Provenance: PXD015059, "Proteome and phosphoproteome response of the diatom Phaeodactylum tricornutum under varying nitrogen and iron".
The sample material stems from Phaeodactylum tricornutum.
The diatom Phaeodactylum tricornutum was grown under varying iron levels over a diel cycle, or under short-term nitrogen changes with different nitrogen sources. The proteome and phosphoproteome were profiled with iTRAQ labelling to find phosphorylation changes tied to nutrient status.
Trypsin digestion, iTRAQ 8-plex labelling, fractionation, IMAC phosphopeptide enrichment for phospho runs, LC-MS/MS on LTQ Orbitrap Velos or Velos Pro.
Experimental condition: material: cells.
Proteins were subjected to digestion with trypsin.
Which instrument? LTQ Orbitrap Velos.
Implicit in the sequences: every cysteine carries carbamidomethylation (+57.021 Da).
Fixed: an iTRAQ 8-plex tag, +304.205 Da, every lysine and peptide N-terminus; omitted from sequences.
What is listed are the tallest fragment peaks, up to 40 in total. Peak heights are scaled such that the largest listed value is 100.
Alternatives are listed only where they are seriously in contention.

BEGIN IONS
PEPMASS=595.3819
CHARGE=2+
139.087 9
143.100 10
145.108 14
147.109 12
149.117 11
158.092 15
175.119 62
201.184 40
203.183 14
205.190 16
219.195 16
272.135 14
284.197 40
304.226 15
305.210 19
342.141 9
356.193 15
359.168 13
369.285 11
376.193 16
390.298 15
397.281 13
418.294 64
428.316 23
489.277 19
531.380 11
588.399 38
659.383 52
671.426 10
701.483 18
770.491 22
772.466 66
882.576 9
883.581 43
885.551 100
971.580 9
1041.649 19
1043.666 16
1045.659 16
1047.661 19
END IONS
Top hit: LLGIISNR
Confidence in the match: firm, 99%
Molecular formula: C46[13C]7H96N15[15N]O14 | Calculated monoisotopic mass: 1188.7497 Da | Error: -0.4 ppm | Intensity explained: 50% | Bonds covered: 6 of 7 | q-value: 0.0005 | Taxon: Phaeodactylum tricornutum | Order not fixed by the main ion series: S6-N7
Peak annotations: y1-NH3 (158.092), y1 (175.119), y2-NH3 (272.135), int LGI (284.197), tag ion (305.210), y3-NH3 (359.168), y3 (376.193), a1 (390.298), int LGII (397.281), b1 (418.294), y4 (489.277), b2 (531.380), b3 (588.399), y6 (659.383), b4 (701.483), y7 (772.466)